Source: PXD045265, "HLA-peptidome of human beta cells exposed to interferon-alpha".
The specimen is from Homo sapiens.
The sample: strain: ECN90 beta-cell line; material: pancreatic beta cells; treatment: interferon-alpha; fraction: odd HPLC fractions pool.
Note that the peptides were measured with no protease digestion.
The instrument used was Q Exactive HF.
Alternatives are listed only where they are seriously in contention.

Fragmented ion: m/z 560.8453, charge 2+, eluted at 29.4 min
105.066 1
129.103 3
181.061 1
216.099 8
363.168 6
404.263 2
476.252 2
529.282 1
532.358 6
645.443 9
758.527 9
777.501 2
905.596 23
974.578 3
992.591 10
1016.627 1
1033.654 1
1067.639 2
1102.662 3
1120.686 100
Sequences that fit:
* SQFLIKTRK (confidence 99%)
Monoisotopic mass: 1119.6764 Da
Precursor error: -0.3 ppm
Explained intensity: 89%
From protein: Coagulation factor V (F5, P12259)
Species: Homo sapiens
Neutral mass: 1119.676 Da
Order taken from the database: T7-R8
Fragment ions:
ion	m/z
y3	404.263
y4	532.358
y5	645.443
y6	758.527
y7	905.596
y8	1033.654
b2	216.099
b3	363.168
b4	476.252
b8	974.578
y1-18	129.103
y8-17	1016.627
precursor	1120.686